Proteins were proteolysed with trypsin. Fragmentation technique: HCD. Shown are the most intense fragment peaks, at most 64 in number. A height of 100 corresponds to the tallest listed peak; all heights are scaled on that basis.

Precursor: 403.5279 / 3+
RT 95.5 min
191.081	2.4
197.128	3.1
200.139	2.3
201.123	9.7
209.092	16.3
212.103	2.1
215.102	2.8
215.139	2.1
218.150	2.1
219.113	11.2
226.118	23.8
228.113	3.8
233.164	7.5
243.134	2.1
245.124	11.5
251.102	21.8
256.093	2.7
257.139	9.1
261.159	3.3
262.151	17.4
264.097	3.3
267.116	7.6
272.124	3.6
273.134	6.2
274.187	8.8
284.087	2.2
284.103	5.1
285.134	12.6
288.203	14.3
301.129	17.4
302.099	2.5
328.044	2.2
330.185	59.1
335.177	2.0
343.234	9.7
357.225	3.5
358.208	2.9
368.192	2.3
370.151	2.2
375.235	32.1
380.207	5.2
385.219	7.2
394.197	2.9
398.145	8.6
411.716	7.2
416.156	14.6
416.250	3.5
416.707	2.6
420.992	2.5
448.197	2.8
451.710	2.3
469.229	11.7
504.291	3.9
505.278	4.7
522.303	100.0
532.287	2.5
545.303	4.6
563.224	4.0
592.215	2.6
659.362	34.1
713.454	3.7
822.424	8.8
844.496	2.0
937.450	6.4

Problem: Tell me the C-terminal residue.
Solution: Arginine, i.e. R.

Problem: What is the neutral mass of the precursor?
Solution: 1207.562 Da, where the mass equals 3 times (m/z − 1.00728).

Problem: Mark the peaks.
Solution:
  262.151 y2
  375.235 y3
  522.303 y4
  659.362 y5
  330.185 y5^2+
  822.424 y6
  411.716 y6^2+
  937.450 y7
  469.229 y7^2+
  272.124 b3
  245.124 y2-NH3
  357.225 y3-H2O
  358.208 y3-NH3
  504.291 y4-H2O
  505.278 y4-NH3
  201.123 int LS
  215.102 int VD
  233.164 int FL-CO
  257.139 int HF-CO
  261.159 int FL
  273.134 int YH-CO
  285.134 int HF
  301.129 int YH
  416.156 int DYH
  448.197 int YHF
  563.224 int DYHF

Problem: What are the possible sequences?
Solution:
#1 DGVDYHFLSR (99%)

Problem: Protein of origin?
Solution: Guanylate kinase (gmk, Q8KFS5), residues 54 to 63.

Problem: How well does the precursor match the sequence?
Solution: With a calculated m/z of 403.5280, the error comes to -0.3 ppm.

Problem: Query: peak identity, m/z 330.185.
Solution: m/z: 330.185 | Ion: y5^2+ | Description: the last 5 residues (HFLSR), charge 2+

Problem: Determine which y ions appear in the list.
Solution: y2, y3, y4, y5, y6 and y7.